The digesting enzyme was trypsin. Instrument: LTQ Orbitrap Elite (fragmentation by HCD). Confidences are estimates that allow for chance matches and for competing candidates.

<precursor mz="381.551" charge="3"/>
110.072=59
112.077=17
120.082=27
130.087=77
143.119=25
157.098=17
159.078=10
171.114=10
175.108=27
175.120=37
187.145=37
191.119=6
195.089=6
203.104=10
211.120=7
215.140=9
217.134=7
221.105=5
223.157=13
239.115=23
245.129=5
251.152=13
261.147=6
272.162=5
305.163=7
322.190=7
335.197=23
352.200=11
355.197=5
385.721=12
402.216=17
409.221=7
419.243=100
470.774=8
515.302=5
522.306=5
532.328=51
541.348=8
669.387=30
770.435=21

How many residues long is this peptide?
Number of residues: 10.

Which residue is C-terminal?
R = arginine.

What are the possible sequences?
TTGLTHLPFR
Match confidence: 99%

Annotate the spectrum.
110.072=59 immonium H
112.077=17 ?
120.082=27 immonium F
130.087=77 ?
143.119=25 internal-GL-CO
157.098=17 ?
159.078=10 internal-TG
171.114=10 internal-GL
175.108=27 a2
175.120=37 y1
187.145=37 internal-LT-CO
191.119=6 ?
195.089=6 ?
203.104=10 b2
211.120=7 internal-TH-CO
215.140=9 internal-LT
217.134=7 internal-PF-CO
221.105=5 internal-TH-H2O
223.157=13 internal-HL-CO
239.115=23 internal-TH
245.129=5 internal-PF
251.152=13 internal-HL
261.147=6 ?
272.162=5 internal-TGL
305.163=7 y2-NH3
322.190=7 y2
335.197=23 y5²⁺
352.200=11 internal-LTH
355.197=5 b4-H2O
385.721=12 y6²⁺
402.216=17 y3-NH3
409.221=7 internal-GLTH
419.243=100 y3
470.774=8 y8²⁺
515.302=5 y4-NH3
522.306=5 ?
532.328=51 y4
541.348=8 ?
669.387=30 y5
770.435=21 y6

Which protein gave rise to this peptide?
Small ribosomal subunit protein mS29 (CAALFM_C602370CA, A0A1D8PPW1), residues 70 to 79.